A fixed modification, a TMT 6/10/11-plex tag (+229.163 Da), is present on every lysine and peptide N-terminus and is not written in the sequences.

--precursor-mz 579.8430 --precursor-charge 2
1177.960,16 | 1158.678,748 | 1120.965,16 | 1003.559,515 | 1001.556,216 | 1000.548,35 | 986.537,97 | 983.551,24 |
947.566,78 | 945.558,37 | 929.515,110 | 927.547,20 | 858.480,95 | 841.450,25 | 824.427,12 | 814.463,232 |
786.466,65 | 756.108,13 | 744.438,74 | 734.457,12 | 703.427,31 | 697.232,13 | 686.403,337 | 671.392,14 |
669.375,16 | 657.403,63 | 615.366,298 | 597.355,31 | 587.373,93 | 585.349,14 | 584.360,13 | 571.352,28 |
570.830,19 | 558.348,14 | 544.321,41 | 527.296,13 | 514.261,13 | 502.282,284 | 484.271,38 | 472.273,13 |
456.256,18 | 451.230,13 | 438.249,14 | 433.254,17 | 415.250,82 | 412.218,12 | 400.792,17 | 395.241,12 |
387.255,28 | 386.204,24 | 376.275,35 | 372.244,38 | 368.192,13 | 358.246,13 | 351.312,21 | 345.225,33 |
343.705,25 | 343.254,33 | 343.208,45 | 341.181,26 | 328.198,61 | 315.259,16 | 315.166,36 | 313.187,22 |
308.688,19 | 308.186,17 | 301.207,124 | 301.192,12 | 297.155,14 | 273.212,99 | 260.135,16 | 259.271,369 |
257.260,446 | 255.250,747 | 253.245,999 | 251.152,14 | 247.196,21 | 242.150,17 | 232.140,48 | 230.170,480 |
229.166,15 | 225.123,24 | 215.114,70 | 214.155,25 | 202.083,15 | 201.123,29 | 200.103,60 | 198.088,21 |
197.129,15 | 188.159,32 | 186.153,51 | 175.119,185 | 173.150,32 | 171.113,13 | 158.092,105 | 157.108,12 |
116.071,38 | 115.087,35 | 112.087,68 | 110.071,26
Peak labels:
ion	m/z
y1 +R	175.119
y2 +G	232.140
y3 +L	345.225
y5 +AQ	544.321
y6 +L	657.403
y7 +S	744.438
y8 +N	858.480
b1 +A	301.207
b2 +N	415.250
b3 +S	502.282
b4 +L	615.366
b5 +A	686.403
b6 +Q	814.463
b7 +L	927.547
y1-H2O	157.108
y1-NH3	158.092
y2-NH3	215.114
y3-NH3	328.198
y4-NH3	456.256
y5-NH3	527.296
y8-NH3	841.450
b3-H2O	484.271
b4-H2O	597.355
b5-NH3	669.375
a1	273.212
a2	387.255
a4	587.373
a6	786.466
parent	1158.678
internal NSL-H2O	297.155
internal LAQ	313.187
internal NSL	315.166
internal NSLA	386.204
immonium R-NH3	112.087
whole tag	230.170
Top hit: ANSLAQLGR
Certainty: 99%
Molecular formula: C46[13C]4H88N15[15N]O15; Precursor error: -0.4 ppm; Backbone bonds with an ion: 8 of 8; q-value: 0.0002; Source protein: Fructose-bisphosphate aldolase (KIW84_065976, A0A9D4WGV9); Species: Pisum sativum; Order not shown by the fragments: none

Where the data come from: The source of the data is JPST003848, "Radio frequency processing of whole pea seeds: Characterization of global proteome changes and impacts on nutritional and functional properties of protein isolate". The biological material was derived from Lathyrus oleraceus subsp. oleraceus. Proteolysis: trypsin. Acquisition was done on Q Exactive.